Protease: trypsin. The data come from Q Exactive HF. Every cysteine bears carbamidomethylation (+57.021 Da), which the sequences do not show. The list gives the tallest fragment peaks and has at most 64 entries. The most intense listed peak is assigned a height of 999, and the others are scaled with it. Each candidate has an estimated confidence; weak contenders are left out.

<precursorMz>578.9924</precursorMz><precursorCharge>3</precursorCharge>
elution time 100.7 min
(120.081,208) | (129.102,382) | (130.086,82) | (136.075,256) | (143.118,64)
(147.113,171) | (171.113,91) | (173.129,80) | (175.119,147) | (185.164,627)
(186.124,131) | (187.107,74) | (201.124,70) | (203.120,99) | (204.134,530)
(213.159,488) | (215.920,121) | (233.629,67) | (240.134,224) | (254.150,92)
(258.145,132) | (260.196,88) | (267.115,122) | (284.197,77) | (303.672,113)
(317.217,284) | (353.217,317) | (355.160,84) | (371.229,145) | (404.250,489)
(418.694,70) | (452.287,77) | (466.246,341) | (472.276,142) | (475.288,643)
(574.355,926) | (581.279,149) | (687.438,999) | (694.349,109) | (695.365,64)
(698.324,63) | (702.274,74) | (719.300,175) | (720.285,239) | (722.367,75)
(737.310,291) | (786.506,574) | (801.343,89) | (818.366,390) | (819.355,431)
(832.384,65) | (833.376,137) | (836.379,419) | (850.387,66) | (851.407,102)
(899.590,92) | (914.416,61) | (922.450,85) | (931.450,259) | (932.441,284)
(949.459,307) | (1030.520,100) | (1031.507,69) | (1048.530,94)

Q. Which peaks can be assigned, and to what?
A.
147.113,y1 +K
204.134,y2 +G
317.217,y3 +I
404.250,y4 +S
475.288,y5 +A
574.355,y6 +V
687.438,y7 +L
786.506,y8 +V
899.590,y9 +L
737.310,b6
836.379,b7 +V
418.694,b7++
949.459,b8 +L
1048.530,b9 +V
129.102,y1-H2O
130.086,y1-NH3
186.124,y2-H2O
187.107,y2-NH3
240.134,b2-NH3
355.160,b3-NH3
719.300,b6-H2O
720.285,b6-NH3
818.366,b7-H2O
819.355,b7-NH3
931.450,b8-H2O
932.441,b8-NH3
1030.520,b9-H2O
1031.507,b9-NH3
143.118,internal-VA-CO
171.113,internal-VA
173.129,internal-SI-CO
185.164,internal-VL-CO
201.124,internal-SI
213.159,internal-VL
258.145,internal-VAS
284.197,internal-LVA
371.229,internal-LVAS
136.075,Imm-Y

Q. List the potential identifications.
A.
  QKDYSDVLVLVASIGK [high]

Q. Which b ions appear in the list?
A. b6, b7, b8 and b9.

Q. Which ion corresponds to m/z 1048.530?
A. The m/z 1048.530 peak is b9, meaning the first 9 residues (QKDYSDVLV), charge 1+.